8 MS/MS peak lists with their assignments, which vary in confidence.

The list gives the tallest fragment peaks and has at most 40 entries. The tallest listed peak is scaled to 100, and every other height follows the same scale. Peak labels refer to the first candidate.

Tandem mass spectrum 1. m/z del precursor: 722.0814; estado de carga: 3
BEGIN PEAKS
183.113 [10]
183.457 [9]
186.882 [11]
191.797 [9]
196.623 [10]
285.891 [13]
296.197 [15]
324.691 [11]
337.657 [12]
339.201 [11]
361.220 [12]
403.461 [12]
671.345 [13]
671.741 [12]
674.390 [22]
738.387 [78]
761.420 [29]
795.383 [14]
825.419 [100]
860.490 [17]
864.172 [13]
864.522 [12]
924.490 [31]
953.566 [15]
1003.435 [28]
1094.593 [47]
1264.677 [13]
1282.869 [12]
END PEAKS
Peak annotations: y6 738.387 | y7 +S 825.419 | y8 +V 924.490 | y10 +GL 1094.593 | y6-CH4SO 674.390 | y7-CH4SO 761.420 | y8-CH4SO 860.490 | b2-H2O 183.113 | b3-H2O 296.197 | b10-H2O 953.566
Matches:
* VTLASILTTAVGLVSPSFM[Oxidation]LK [0.90]
Mass error: -0.0 ppm; Bond coverage: 4 of 20; Neutral mass: 2163.222 Da

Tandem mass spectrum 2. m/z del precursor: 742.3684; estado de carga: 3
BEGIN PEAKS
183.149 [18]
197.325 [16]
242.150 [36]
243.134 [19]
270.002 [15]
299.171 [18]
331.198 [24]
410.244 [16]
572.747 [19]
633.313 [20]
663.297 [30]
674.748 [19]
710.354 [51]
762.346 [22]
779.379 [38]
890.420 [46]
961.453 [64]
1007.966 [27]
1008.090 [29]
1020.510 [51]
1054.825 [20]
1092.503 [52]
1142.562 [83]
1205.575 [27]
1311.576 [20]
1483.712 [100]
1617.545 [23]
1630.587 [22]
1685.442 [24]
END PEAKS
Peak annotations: y6 663.297 | y8 +NI 890.420 | y9 +A 961.453 | y10 +M 1092.503 | y11 +I 1205.575 | b2 +LQ 242.150 | b6 779.379 | b8 +IQ 1020.510 | b6-NH3 762.346 | int ANI 299.171
Matches:
* LQFNEFIQIMANIDQEGSK [0.90]
Mass error: -0.0 ppm; Bond coverage: 7 of 18; Neutral mass: 2224.083 Da

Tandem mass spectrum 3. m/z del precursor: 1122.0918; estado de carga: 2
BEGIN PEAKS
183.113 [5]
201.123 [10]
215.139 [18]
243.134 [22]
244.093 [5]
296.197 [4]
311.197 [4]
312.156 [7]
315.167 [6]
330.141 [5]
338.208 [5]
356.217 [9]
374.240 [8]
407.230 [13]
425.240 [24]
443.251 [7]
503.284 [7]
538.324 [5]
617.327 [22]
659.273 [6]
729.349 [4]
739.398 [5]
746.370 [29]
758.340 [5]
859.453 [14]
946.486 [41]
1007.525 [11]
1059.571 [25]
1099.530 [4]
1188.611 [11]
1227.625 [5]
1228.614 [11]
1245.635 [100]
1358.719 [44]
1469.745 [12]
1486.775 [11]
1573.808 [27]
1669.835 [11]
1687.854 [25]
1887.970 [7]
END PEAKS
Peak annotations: y3 +NLK 374.240 | y4 +E 503.284 | y5 +N 617.327 | y6 +E 746.370 | y7 +I 859.453 | y8 +S 946.486 | y9 +L 1059.571 | y10 +E 1188.611 | y11 +G 1245.635 | y12 +I 1358.719 | y13 +Q 1486.775 | y14 +S 1573.808 | y15 +N 1687.854 | y17 +SL 1887.970 | b2 +EL 243.134 | b3 +L 356.217 | b4 +S 443.251 | y6-NH3 729.349 | y11-H2O 1227.625 | y11-NH3 1228.614 | y13-NH3 1469.745 | y15-H2O 1669.835 | b3-H2O 338.208 | b4-H2O 425.240 | b5-H2O 538.324 | b7-H2O 739.398 | a2 215.139 | int LS-H2O 183.113 | int LS 201.123 | int EN 244.093 | int SLN 315.167 | int NSQ 330.141
Matches:
* ELLSLNSQIGELSIENENLK [0.99]
Mass error: -0.1 ppm; Bond coverage: 16 of 19; Neutral mass: 2242.169 Da

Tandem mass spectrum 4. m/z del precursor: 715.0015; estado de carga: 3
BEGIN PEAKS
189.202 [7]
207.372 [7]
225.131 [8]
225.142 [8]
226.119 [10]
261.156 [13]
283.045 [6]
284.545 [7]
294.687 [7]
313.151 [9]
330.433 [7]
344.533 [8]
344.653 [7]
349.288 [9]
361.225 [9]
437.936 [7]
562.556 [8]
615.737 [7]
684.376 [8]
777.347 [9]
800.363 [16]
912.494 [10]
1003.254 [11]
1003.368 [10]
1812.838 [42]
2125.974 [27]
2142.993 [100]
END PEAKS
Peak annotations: y2 +NK 261.156 | y8 912.494 | y14^2+ 800.363 | y16 +NV 1812.838 | b3-H2O 313.151 | parent 2142.993
Matches:
* SDKNVDVDENDKEGSHINK [0.60]
* something unlisted [0.40]
Neutral mass: 2141.983 Da

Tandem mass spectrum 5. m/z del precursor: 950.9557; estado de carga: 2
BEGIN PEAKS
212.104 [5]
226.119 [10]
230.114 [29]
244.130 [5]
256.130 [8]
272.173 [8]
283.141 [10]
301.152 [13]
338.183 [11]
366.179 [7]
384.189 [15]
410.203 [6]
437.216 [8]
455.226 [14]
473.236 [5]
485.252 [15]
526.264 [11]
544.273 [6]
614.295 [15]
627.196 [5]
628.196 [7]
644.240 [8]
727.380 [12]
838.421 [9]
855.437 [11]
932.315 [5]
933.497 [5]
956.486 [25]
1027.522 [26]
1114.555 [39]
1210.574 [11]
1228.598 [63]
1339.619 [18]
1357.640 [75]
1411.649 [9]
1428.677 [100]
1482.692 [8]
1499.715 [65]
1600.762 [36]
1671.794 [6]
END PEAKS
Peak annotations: y2 +YR 338.183 | y3 +F 485.252 | y4 +E 614.295 | y5 +L 727.380 | y6 +Q 855.437 | y7 +T 956.486 | y8 +A 1027.522 | y9 +S 1114.555 | y10 +N 1228.598 | y11 +E 1357.640 | y12 +A 1428.677 | y13 +A 1499.715 | y14 +T 1600.762 | y15 +A 1671.794 | b3 +TGA 230.114 | b4 +A 301.152 | b6 +TA 473.236 | b7 +A 544.273 | y11-H2O 1339.619 | y12-NH3 1411.649 | y13-NH3 1482.692 | b3-H2O 212.104 | b4-H2O 283.141 | b5-H2O 384.189 | b6-H2O 455.226 | b7-H2O 526.264 | int AAT-H2O 226.119 | int AAT 244.130
Matches:
* TGAATAAENSATQLEFYR [0.99]
Mass error: +0.3 ppm; Bond coverage: 14 of 17; Neutral mass: 1899.897 Da

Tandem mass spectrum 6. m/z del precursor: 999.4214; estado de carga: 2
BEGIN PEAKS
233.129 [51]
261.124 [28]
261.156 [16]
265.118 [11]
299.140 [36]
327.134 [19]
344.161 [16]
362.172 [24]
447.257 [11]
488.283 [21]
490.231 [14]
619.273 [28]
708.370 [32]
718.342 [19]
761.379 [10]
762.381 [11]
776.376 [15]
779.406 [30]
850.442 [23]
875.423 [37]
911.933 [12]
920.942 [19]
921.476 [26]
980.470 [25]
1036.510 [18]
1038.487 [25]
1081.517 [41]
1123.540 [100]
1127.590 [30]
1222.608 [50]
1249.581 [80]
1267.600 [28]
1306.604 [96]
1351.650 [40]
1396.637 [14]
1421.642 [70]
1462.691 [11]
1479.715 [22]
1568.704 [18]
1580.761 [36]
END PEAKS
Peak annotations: y7 776.376 | y9 +GF 980.470 | y10 +T 1081.517 | y11 +W 1267.600 | y12 +E 1396.637 | y11-H2O 1249.581
Matches:
* GGDNEEEWTGFNEGSLEK [0.90]
Mass error: -0.2 ppm; Bond coverage: 5 of 17; Neutral mass: 1996.828 Da

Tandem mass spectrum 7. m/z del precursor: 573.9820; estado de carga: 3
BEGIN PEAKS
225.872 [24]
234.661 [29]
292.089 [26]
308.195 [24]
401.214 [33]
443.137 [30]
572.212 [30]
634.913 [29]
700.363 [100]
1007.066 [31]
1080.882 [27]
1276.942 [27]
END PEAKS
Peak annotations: y3 +PER 401.214 | y6 +DAL 700.363
Matches:
* YALFLDALLDALPER [0.60]
* something unlisted [0.40]
Neutral mass: 1718.924 Da

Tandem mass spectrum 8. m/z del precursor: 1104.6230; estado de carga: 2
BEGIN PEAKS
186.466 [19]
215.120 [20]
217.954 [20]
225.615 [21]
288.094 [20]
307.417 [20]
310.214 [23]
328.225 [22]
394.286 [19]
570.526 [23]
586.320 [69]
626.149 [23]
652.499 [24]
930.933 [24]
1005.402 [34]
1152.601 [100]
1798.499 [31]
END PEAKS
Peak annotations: y5 586.320 | y11 1152.601 | b3 +LLT 328.225 | b3-H2O 310.214
Matches:
* LLTLLNQLFPLGNGQPVNEK [0.60]
* something unlisted [0.40]
Neutral mass: 2207.231 Da

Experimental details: Material from Saccharomyces cerevisiae was analysed. Strep-Tactin affinity pull-down eluates reduced (TCEP), alkylated (IAA), S-trap tryptic digestion, OASIS desalting; nano-LC C18 (50 cm) 90 min gradient, data-dependent HCD on Orbitrap Fusion Lumos. Digestion of the proteins employed trypsin. The experiment used Orbitrap Fusion Lumos as its mass spectrometer. The software merged each recognised isotope cluster into one peak at charge 1.